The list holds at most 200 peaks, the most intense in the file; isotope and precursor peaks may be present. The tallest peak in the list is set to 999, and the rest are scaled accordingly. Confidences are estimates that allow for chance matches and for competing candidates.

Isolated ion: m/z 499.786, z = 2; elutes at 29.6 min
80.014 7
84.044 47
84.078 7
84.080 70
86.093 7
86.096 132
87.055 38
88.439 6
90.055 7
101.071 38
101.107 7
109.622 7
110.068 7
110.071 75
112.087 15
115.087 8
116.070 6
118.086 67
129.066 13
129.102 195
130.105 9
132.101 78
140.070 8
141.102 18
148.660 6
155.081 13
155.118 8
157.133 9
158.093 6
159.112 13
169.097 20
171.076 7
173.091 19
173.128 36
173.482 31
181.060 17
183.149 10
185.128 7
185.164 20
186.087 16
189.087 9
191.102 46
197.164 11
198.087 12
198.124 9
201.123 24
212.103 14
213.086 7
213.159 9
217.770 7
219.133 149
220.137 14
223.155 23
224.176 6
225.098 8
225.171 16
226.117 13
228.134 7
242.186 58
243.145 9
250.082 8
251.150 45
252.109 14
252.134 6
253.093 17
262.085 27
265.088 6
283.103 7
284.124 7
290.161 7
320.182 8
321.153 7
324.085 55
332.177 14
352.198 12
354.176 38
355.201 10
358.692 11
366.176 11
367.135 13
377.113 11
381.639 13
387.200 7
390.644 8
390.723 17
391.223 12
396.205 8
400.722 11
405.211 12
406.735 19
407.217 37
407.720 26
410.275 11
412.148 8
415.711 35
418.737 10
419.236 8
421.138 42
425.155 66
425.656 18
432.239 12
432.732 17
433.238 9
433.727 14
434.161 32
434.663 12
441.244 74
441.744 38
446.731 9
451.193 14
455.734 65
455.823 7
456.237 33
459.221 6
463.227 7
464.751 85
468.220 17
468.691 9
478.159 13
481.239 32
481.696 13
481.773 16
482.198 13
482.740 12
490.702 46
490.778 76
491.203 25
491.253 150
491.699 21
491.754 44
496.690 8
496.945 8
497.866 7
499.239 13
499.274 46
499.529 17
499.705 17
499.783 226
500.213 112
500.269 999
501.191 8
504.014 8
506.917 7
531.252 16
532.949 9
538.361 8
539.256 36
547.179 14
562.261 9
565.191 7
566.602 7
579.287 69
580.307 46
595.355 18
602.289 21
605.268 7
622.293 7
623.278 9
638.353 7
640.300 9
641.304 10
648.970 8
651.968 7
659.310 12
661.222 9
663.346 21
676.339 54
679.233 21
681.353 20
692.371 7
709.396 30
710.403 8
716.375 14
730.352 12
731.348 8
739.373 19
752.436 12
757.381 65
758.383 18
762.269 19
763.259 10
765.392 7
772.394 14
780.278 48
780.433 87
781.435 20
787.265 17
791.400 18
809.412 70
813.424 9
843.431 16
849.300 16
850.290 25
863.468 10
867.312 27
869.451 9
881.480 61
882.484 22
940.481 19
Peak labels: y1 +V = 118.09, y2 +T = 219.13, y8 = 757.38, b2 +KL = 242.19, b4 +PA = 410.28, b6 +GQ = 595.36, b7 +N = 709.40, b7++ = 355.20, b8 +A = 780.43, b8++ = 390.72, b9 +T = 881.48, b9++ = 441.24, y2-H2O = 201.12, y8-H2O = 739.37, b2-H2O = 224.18, b7-NH3 = 692.37, b9-H2O = 863.47, b9-H2O++ = 432.24, b9-NH3++ = 432.73, a1 = 101.11, a8 = 752.44, precursor-H2O++ = 490.78, precursor++ = 499.78, int(PAG) = 226.12, int(PAGQ) = 354.18, int(PAGQN) = 468.22, int(PAGQNA) = 539.26, Imm-Q-NH3 = 84.04, Imm-K-NH3 = 84.08, Imm-L/I = 86.10, Imm-N = 87.06, Imm-Q = 101.07, y2 M+1 = 220.14, b8++ M+1 = 391.22, b9-NH3++ M+1 = 433.24, b9++ M+1 = 441.74, b7 M+1 = 710.40, y8 M+1 = 758.38, b8 M+1 = 781.44, b9 M+1 = 882.48
Ranking:
1. KLPAGQNATV (99%)
Mods: none; Share of listed intensity explained: 28%; Species: Homo sapiens; Measured neutral mass: 997.557 Da; Residues whose order the peaks leave open: K1-L2, P3-A4, G5-Q6
Further peaks fit a co-eluting peptide: HLTEVTQTA (2+, m/z 500.26): y1 = 90.06, y2 = 191.10, b2 = 251.15, b3 = 352.20, b4 = 481.24, b5 = 580.31, b6 = 681.35, b7 = 809.41

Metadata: Species sampled: Homo sapiens. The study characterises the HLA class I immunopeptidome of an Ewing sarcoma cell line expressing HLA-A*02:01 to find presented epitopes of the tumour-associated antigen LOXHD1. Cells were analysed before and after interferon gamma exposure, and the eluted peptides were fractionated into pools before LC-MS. No digest: the peptides were measured without adding a protease. Instrument used: Orbitrap Fusion. Fragmentation used: HCD.